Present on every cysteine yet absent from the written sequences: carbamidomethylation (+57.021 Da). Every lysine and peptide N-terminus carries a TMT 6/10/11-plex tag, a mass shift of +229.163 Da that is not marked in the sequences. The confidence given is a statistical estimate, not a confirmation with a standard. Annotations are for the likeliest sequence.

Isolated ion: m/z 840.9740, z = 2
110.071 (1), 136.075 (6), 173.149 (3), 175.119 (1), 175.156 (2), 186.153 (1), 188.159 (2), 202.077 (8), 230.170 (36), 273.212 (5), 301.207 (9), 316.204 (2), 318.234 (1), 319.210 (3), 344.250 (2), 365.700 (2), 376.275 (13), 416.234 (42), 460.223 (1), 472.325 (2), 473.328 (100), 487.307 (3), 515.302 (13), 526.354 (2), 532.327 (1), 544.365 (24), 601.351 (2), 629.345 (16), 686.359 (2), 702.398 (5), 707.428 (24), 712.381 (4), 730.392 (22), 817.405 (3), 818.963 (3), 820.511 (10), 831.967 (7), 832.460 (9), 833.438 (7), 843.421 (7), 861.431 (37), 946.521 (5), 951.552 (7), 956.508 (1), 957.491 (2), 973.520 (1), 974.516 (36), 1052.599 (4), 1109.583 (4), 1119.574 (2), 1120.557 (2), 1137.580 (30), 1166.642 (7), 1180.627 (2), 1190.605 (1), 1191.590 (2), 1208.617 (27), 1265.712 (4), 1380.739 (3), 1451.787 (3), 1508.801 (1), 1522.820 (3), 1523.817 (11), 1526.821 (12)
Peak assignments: {"376.275": "y1 +K", "473.328": "y2 +P", "544.365": "y3 +A", "707.428": "y4 +Y", "820.511": "y5 +I", "951.552": "y6 +M", "1052.599": "y7 +T", "1166.642": "y8 +N", "1265.712": "y9 +V", "1380.739": "y10 +D", "301.207": "b1 +A", "416.234": "b2 +D", "515.302": "b3 +V", "629.345": "b4 +N", "730.392": "b5 +T", "861.431": "b6 +M", "974.516": "b7 +I", "1137.580": "b8 +Y", "1208.617": "b9 +A", "526.354": "y3-H2O", "712.381": "b5-H2O", "843.421": "b6-H2O", "956.508": "b7-H2O", "957.491": "b7-NH3", "1119.574": "b8-H2O", "1120.557": "b8-NH3", "1190.605": "b9-H2O", "1191.590": "b9-NH3", "273.212": "a1", "487.307": "a3", "601.351": "a4", "702.398": "a5", "833.438": "a6", "946.521": "a7", "1109.583": "a8", "1180.627": "a9", "831.967": "p-H2O++", "832.460": "p-NH3++", "460.223": "int. NTMI", "136.075": "immonium Y", "230.170": "tag ion"}
Candidates, best first:
  ADVNTMIYAPK (very strong)
Modified residues: only the fixed ones
Elemental formula: C70[13C]8H127N15[15N]2O21S
Matched intensity: 89%
Backbone bonds with an ion: 10 of 10
Neutral mass: 1679.933 Da

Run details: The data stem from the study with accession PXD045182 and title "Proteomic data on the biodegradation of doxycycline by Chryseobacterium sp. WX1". Taxon: Chryseobacterium sp. P567. Recorded for this sample: strain: WX1; material: cells; time: 24 h; medium: doxycycline degradation medium. Peptides were produced with trypsin as the protease. The spectra come from Orbitrap Exploris 480, and fragmentation was by HCD.